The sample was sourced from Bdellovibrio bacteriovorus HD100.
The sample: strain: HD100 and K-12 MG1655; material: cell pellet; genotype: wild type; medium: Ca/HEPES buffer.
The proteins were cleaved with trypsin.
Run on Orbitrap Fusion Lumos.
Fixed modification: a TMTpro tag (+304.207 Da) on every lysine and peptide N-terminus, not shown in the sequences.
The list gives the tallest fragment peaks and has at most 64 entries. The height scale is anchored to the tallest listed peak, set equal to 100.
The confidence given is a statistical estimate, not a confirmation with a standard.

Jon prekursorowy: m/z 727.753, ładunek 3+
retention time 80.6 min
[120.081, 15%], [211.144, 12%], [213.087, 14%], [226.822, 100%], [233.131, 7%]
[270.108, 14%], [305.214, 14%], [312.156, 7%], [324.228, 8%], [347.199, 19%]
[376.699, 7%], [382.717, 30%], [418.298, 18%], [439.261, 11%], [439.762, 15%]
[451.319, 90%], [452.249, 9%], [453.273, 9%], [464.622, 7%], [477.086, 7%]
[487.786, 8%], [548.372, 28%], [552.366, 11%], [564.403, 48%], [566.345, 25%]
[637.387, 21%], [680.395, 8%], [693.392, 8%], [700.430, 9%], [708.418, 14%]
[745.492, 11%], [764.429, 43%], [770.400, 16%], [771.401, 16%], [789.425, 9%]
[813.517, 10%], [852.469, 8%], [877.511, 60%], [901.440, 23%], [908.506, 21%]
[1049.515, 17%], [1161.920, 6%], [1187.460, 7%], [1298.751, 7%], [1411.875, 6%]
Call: M(ox)LQALPLIESGAADK [99%]
Chemical formula: C84[13C]14H167N19[15N]4O29S
Intensity explained: 38%
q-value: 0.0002
Source protein: Asparaginase (Bd2485, Q6MKB9)
Residues: 81-95
Order not fixed by the main ion series: L2-Q3, P6-E9, S10-G11
Ion assignments: tag ion = 305.214; int LPL = 324.228; y(1) = 451.319; b(1) = 452.249; int PLIE = 453.273; y(2) = 566.345; y(3) = 637.387; b(3) = 693.392; b(4)-CH4SO = 700.430; y(4) = 708.418; b(4) = 764.429; b(5)-CH4SO = 813.517; y(6) = 852.469; b(5) = 877.511